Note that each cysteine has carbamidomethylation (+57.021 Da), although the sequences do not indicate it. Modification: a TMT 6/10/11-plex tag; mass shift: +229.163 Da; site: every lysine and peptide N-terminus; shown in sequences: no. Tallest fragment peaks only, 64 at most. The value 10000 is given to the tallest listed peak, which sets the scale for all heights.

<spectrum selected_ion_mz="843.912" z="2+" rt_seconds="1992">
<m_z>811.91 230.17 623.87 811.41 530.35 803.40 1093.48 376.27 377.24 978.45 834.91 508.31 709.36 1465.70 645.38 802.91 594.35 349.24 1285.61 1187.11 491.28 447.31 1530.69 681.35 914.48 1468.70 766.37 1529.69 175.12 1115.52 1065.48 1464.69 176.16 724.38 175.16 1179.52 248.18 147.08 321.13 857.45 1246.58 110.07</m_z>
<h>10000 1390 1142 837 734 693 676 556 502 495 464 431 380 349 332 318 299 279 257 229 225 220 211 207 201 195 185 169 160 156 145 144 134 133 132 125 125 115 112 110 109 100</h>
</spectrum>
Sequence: FNW(diox)GPDDM(ox)AK
Assignment confidence: very likely, 90%
Modifications: dioxidation on W3 and oxidation on M8; Chemical formula: C69[13C]8H113N15[15N]2O23S; Theoretical neutral mass: 1685.8125 Da; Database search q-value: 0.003; Order taken from the database: W3-G4, P5-D6
Fragment annotation: 376.27 -> y1, 447.31 -> y2, 594.35 -> y3, 377.24 -> b1, 491.28 -> b2, 766.37 -> b4, 978.45 -> b6, 1093.48 -> b7, 530.35 -> y3-CH4SO, 645.38 -> y4-CH4SO, 857.45 -> y6-CH4SO, 914.48 -> y7-CH4SO, 1179.52 -> y8-NH3, 1246.58 -> y9-CH4SO, 349.24 -> a1, 681.35 -> a3, 1065.48 -> a7, 811.91 -> p-CH4SO²⁺, 834.91 -> p-H2O²⁺, 230.17 -> intact tag

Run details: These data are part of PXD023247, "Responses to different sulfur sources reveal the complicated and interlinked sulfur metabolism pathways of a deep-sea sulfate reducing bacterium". Sample origin: Oceanidesulfovibrio marinus. The peptides result from digestion with trypsin. Fragmentation: HCD; instrument: Q Exactive Plus.